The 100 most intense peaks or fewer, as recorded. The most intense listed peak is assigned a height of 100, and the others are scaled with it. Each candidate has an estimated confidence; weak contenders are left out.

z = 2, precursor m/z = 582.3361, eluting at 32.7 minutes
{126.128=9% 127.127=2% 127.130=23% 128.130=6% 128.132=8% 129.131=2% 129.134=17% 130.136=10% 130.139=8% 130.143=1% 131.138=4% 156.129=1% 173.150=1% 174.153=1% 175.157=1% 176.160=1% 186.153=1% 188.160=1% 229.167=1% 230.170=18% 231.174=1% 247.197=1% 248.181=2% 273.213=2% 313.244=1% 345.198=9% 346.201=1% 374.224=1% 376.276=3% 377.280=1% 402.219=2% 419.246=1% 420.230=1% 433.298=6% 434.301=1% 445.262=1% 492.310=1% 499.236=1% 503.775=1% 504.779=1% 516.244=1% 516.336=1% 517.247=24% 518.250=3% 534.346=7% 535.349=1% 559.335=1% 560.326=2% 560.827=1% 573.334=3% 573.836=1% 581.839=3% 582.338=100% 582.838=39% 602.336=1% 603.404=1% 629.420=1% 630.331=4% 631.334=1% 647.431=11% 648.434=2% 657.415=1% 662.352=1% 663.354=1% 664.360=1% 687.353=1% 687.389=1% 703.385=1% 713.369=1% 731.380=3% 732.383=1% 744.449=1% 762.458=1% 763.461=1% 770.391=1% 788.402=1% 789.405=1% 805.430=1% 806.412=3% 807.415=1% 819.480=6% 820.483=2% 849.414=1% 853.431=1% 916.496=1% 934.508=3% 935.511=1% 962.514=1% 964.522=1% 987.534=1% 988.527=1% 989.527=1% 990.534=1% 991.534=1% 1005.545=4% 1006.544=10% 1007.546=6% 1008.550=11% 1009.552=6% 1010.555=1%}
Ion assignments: 376.276 -> y1 +K(tmt); 433.298 -> y2 +G; 534.346 -> y3 +T; 647.431 -> y4 +L; 762.458 -> y5 +D; 819.480 -> y6 +G; 345.198 -> b1 +(tmt)-D; 402.219 -> b2 +G; 517.247 -> b3 +D; 630.331 -> b4 +L; 731.380 -> b5 +T; 788.402 -> b6 +G; 516.336 -> y3-H2O; 629.420 -> y4-H2O; 744.449 -> y5-H2O; 499.236 -> b3-H2O; 713.369 -> b5-H2O; 770.391 -> b6-H2O; 374.224 -> a2; 602.336 -> a4; 703.385 -> a5; 573.334 -> precursor-H2O++; 582.338 -> precursor++; 230.170 -> intact tag; 126.128 -> reporter; 127.127 -> reporter; 127.130 -> reporter; 128.130 -> reporter; 128.132 -> reporter; 129.131 -> reporter; 129.134 -> reporter; 130.136 -> reporter; 130.139 -> reporter; 130.143 -> reporter; 131.138 -> reporter; 231.174 -> intact tag isotope; 346.201 -> b1 isotope; 377.280 -> y1 isotope; 434.301 -> y2 isotope; 518.250 -> b3 isotope; 535.349 -> y3 isotope; 573.836 -> precursor-H2O++ isotope; 582.838 -> precursor++ isotope; 631.334 -> b4 isotope; 648.434 -> y4 isotope; 732.383 -> b5 isotope; 763.461 -> y5 isotope; 789.405 -> b6 isotope; 820.483 -> y6 isotope
Peptide call: (tmt)-DGDLTGK(tmt) [99%]
PTMs: a TMT 6/10/11-plex tag on the N-terminus and a TMT 6/10/11-plex tag on K7; Formula: C44[13C]8H88N10[15N]2O17; Intensity explained: 82%; Source protein: Apolipophorins (apolpp, Q9V496); Taxon: Drosophila melanogaster; Observed mass: 1162.658 Da; Stretches of unproven order: none

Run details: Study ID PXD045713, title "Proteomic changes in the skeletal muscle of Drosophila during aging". The sample was prepared from Drosophila melanogaster. Recorded for this sample: run type: fraction series; strain: w1118; material: thorax (skeletal muscle), male; mixed conditions: age 1 week and 8 weeks; fraction: 5. The sample was digested using trypsin. These are HCD spectra acquired on Orbitrap Fusion.